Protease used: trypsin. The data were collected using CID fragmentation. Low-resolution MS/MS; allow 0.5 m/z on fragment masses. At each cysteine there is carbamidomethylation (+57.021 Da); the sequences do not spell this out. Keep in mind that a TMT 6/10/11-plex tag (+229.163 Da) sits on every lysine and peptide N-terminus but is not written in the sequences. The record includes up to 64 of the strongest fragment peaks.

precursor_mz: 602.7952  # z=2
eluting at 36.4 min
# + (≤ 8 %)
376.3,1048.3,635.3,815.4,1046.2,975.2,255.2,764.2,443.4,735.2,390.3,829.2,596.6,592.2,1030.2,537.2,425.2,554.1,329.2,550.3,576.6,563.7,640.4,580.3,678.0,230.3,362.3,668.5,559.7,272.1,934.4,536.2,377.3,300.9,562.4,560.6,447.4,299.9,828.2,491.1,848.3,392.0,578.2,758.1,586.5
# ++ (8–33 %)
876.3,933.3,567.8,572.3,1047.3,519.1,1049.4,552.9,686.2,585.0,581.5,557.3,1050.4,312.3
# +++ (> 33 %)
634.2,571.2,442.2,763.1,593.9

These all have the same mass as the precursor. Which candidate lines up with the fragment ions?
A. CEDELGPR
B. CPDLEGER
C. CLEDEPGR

A; CEDELGPR. Matched fragment ions of the b and y series: 13 for A, 3 for B and 5 for C.

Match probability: 99%
Annotation: 272.1 y2 +PR, 329.2 y3 +G, 442.2 y4 +L, 571.2 y5 +E, 686.2 y6 +D, 815.4 y7 +E, 519.1 b2 +CE, 634.2 b3 +D, 763.1 b4 +E, 876.3 b5 +L, 933.3 b6 +G, 1030.2 b7 +P, 425.2 y4-NH3, 593.9 p-H2O²⁺, 443.4 y4 iso1, 572.3 y5 iso1, 635.3 b3 iso1, 764.2 b4 iso1, 934.4 b6 iso1